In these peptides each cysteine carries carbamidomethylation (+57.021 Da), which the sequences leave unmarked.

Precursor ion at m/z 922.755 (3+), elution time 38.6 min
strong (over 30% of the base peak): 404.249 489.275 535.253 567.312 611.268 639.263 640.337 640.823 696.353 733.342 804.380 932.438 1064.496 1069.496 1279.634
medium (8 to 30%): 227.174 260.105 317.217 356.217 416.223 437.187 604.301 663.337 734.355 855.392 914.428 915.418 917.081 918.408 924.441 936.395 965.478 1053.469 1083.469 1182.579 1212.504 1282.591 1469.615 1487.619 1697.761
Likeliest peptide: AMGAGGGHPEAFESSTPLHQAEDSQVR
Match confidence: confident, 99%
Mods: none
Calculated monoisotopic mass: 2765.2464 Da
Share of listed intensity explained: 71%
Bonds covered: 15 of 26
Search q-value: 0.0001
Taxon: Homo sapiens
Observed mass: 2765.243 Da
Specificity: one end was not made by the enzyme
Residues whose order the peaks leave open: A1-M2, A4-H8, P9-A11, S15-T16, S24-R27
Annotated peaks: 932.44 y8, 804.38 y7, 1279.63 y11, 1064.50 y19(2+), 639.26 b8, 489.28 y4, 1069.50 y9, 535.25 y9(2+), 611.27 a8, 733.34 y6, 915.42 y8-NH3, 1487.62 b16, 1697.76 b18, 1469.62 b16-H2O, 604.30 y5, 1182.58 y10, 914.43 y8-H2O, 855.39 y25(3+), 1212.50 b13, 1282.59 y25(2+), 260.11 b3, 936.40 b11, 734.36 y13(2+), 917.08 parent-NH3(3+), 1083.47 b12

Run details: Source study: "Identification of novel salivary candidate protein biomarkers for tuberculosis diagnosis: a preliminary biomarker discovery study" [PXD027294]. The sample originates from Homo sapiens. Saliva from people presenting with symptoms suggestive of tuberculosis was profiled by label-free shotgun proteomics to find candidate diagnostic protein biomarkers. Eleven confirmed TB cases were age-matched with eleven patients with other respiratory diseases, and pooled TB and non-TB samples were also run. The sample: material: saliva. The enzyme used for digestion was trypsin. How were the spectra acquired? On Q Exactive, using HCD.